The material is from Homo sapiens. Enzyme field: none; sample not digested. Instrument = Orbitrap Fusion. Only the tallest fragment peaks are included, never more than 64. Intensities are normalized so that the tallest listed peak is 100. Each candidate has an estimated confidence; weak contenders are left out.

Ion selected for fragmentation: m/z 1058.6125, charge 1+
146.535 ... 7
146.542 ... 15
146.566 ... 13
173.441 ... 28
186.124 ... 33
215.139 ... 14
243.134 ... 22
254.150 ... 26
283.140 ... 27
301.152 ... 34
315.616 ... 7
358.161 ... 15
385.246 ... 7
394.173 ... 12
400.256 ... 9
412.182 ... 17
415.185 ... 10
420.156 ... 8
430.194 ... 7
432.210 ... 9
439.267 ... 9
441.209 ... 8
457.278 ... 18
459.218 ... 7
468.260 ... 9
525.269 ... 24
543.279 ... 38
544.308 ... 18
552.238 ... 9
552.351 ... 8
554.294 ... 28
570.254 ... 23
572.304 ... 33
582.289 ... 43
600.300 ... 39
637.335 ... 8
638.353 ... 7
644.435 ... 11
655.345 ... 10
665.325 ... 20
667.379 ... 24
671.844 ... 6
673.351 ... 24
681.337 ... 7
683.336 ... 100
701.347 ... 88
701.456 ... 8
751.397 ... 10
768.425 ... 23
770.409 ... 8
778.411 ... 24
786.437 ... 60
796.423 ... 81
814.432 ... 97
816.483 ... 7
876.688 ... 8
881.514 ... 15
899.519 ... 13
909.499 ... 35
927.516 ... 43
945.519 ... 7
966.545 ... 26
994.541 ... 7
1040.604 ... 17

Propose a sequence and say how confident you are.
#1 IEDGKGTILI (almost certain, 99%)

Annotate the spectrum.
* 683.336 = b7-H2O+
* 814.432 = b8+
* 701.347 = b7+
* 796.423 = b8-H2O+
* 786.437 = a8+
* 582.289 = b6-H2O+
* 927.516 = b9+
* 600.300 = b6+
* 543.279 = b5+
* 909.499 = b9-H2O+
* 301.152 = int. DGK
* 572.304 = a6+
* 186.124 = int. GK
* 525.269 = b5-H2O+
* 673.351 = a7+
* 243.134 = b2+
* 1040.604 = precursor-H2O+
* 358.161 = b3+
* 215.139 = a2+
* 899.519 = a9+
* 644.435 = y6+
* 415.185 = b4+
* 400.256 = int. KGTI
* 701.456 = y7+
* 945.519 = y9+
* 385.246 = int. GTIL
* 430.194 = int. EDGK
* 816.483 = y8+

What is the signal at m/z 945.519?
The peak at m/z 945.519 comes from y9+, that is, the last 9 residues (EDGKGTILI), charge 1+.